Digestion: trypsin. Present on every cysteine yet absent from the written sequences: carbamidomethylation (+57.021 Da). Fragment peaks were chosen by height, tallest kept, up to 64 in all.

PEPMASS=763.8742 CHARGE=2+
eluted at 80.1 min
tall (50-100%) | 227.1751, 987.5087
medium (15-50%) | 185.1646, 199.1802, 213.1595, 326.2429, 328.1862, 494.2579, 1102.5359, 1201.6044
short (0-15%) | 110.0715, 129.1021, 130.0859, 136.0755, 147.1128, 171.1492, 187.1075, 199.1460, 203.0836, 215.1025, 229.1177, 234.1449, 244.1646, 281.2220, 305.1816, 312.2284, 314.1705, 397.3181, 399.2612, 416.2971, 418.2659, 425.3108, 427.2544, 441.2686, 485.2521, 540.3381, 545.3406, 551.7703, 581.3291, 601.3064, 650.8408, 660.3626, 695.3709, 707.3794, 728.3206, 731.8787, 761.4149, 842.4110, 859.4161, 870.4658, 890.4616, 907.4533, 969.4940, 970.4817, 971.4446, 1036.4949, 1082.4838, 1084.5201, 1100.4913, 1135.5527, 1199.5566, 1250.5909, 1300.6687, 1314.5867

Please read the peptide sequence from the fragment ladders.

In neutral form, the 2+ precursor at m/z 763.8742 has a mass of 1525.734 Da.

We read the y series from the C-terminus, starting from water plus a proton (19.018):
y1 147.1128: +128.0950 = K
y2 234.1449: +87.0321 = S
y3 305.1816: +71.0367 = A
y4 418.2659: +113.0843 = L/I
y5 581.3291: +163.0632 = Y
y6 695.3709: +114.0418 = N
y7 842.4110: +147.0401 = M(+15.99)
y8 971.4446: +129.0336 = E
y9 1100.4913: +129.0467 = E
y10 1199.5566: +99.0653 = V
y11 1314.5867: +115.0301 = D
What remains between the final y ion and the whole peptide (MH+)? 212.15 = a gap, perhaps L/I + V

b series, read from the N-terminus, starting from a proton (1.007):
b2 213.1595: +212.1522 = a gap, perhaps L/I + V
b3 328.1862: +115.0267 = D
b4 427.2544: +99.0682 = V

Reading, N- to C-terminus: [gap 212.1522]DVEEM[+15.9949]NYLASK (unresolved stretches are given as masses). L is written for L/I.

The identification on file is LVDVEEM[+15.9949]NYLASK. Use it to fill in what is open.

212.1522: LV, 212.152 by calculation
The whole peptide comes to 1525.733 Da, against 1525.734 measured.

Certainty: 99%
Annotated peaks: {"129.10": "y1-H2O", "130.09": "y1-NH3", "136.08": "imm Y", "147.11": "y1", "185.16": "a2", "213.16": "b2", "234.14": "y2", "305.18": "y3", "314.17": "internal VDV", "328.19": "b3", "399.26": "a4", "418.27": "y4", "427.25": "b4", "581.33": "y5", "695.37": "y6", "731.88": "p-CH4SO++", "842.41": "y7", "907.45": "y8-CH4SO", "971.44": "y8", "1036.49": "y9-CH4SO", "1082.48": "y9-H2O", "1100.49": "y9", "1199.56": "y10", "1250.59": "y11-CH4SO", "1314.59": "y11"}
Likely also present: LLVVDPETDERLK (2+, m/z 763.92): b2 227.18, b3 326.24, y3 416.30, b4 425.31, b5 540.34, y4 545.34, y5 660.36, y6 761.41, y7 890.46, y8 987.51, y9 1102.54, y10 1201.60, y11 1300.67